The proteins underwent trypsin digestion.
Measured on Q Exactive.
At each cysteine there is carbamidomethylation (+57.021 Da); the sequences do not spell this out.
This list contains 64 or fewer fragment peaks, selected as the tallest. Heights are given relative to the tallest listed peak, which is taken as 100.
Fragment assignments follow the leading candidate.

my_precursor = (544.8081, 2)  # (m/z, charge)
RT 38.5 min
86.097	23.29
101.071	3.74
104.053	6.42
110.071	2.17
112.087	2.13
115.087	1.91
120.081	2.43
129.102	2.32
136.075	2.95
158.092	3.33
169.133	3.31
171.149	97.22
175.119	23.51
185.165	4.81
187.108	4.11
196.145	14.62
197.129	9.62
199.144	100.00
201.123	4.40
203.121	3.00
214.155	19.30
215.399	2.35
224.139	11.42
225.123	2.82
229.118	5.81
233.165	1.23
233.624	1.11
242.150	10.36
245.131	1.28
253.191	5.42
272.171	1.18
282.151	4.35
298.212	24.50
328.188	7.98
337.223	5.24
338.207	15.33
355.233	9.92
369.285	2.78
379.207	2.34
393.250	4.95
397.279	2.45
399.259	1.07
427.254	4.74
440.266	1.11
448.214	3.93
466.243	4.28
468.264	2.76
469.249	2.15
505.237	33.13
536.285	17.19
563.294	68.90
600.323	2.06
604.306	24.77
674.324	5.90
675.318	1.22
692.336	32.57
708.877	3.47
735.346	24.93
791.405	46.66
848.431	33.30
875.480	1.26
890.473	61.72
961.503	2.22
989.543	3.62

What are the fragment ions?
Imm-R-NH3 (112.087), Imm-F (120.081), y(1)-NH3 (158.092), a(2) (171.149), y(1) (175.119), b(2) (199.144), internal-VE-CO (201.123), internal-VE (229.118), y(5)²⁺ (282.151), b(3) (298.212), internal-VVE (328.188), a(4) (369.285), y(3) (379.207), b(4) (397.279), internal-VVVE (427.254), y(4) (466.243), y(5) (563.294), y(6)-H2O (674.324), y(6) (692.336), y(7) (791.405), y(8) (890.473), y(9) (989.543)

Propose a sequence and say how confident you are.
{"VVVVEPSGFR": "99%"}

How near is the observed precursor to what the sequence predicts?
-0.9 ppm, based on a calculated m/z of 544.8086.